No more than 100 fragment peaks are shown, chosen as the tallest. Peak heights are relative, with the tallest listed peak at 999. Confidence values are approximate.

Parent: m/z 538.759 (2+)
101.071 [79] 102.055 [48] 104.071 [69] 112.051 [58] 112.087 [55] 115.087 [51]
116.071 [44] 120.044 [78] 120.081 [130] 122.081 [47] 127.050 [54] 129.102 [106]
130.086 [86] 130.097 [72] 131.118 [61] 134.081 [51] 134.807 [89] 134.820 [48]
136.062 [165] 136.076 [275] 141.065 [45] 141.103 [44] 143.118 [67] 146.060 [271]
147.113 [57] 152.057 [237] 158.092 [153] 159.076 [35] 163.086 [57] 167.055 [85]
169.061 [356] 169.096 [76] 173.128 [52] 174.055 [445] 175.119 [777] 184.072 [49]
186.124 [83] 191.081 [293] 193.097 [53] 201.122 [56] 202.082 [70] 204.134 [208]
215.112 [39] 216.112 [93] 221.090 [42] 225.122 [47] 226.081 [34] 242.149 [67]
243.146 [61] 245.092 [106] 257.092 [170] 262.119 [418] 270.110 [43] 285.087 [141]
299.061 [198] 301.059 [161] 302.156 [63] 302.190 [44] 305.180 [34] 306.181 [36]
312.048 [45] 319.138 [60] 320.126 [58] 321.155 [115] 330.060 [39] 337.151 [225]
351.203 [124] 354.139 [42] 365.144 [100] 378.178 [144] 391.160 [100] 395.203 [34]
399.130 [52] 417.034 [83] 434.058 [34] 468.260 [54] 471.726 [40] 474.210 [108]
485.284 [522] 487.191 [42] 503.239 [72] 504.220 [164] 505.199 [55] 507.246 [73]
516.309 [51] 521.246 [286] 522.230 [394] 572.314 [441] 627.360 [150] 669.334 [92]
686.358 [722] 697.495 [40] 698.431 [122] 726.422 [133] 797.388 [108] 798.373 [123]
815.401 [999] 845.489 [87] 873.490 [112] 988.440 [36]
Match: AW[+3.9949]ENSPNVR [90%]
PTMs: oxidation to kynurenine on W2
Formula: C45H69N15O16
Monoisotopic mass: 1075.5047 Da
Explained intensity: 37%
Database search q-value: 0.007
Measured neutral mass: 1075.503 Da
Order not shown by the fragments: P6-V8
What each peak is: 102.055 = E immonium; 112.087 = R-NH3 immonium; 158.092 = y1-NH3; 175.119 = y1; 243.146 = y4++; 262.119 = b2; 391.160 = b3; 468.260 = y4-NH3; 485.284 = y4; 487.191 = b4-H2O; 503.239 = y8++; 505.199 = b4; 572.314 = y5; 669.334 = y6-NH3; 686.358 = y6; 797.388 = y7-H2O; 798.373 = y7-NH3; 815.401 = y7; 988.440 = y8-NH3

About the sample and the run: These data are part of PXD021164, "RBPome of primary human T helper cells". Organism: Homo sapiens. Sample details: material: CD4+ T helper cells (TH0 culture); treatment: UV crosslinking; extract: oligo-dT RNA interactome capture eluate, RNase treated. The digest was prepared with trypsin. How were the spectra acquired? On Q Exactive HF, using HCD.